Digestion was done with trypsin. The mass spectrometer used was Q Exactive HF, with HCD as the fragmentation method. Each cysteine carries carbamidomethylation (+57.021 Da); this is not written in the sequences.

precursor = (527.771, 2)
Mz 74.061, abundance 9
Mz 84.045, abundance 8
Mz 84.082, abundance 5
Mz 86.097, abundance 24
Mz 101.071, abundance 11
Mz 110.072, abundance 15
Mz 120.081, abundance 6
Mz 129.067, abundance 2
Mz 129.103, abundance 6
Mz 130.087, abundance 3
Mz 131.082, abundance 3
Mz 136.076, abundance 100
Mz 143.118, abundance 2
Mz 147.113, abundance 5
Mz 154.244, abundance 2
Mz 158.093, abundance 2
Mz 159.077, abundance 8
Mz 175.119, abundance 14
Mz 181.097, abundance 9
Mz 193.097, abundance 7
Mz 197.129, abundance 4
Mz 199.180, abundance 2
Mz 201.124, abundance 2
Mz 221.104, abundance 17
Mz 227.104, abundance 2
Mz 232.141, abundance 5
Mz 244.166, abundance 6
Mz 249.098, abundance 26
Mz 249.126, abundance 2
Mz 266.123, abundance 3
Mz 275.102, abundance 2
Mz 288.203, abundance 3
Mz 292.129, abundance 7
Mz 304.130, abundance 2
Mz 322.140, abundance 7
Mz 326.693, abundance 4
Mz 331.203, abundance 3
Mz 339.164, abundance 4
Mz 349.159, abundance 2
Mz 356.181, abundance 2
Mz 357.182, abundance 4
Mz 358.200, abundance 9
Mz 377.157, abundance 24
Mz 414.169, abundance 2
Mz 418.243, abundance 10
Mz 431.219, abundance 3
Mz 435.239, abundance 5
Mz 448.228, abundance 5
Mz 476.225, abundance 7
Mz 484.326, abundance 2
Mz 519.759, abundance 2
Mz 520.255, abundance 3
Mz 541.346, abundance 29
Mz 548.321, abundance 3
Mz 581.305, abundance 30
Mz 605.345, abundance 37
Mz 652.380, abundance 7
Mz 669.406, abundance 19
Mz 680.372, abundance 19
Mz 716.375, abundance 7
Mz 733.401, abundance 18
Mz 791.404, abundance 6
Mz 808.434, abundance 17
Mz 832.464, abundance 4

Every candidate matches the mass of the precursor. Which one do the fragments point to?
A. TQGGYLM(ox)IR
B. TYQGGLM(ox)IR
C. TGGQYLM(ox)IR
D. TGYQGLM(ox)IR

D, namely TGYQGLM(ox)IR. Matched b and y fragment ions: 4 for A, 5 for B, 5 for C and 8 for D.

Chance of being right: 99%
Annotated peaks:
136.076  immonium Y
605.345  y5
541.346  y5-64
86.097  immonium L/I
669.406  y6-64
733.401  y6
175.119  y1
101.071  immonium Q
74.061  a1
84.045  immonium Q-17
159.077  b2
716.375  y6-17
322.140  b3
435.239  y3
832.464  y7-64
548.321  y4
288.203  y2
131.082  a2
304.130  b3-18
158.093  y1-17
484.326  y4-64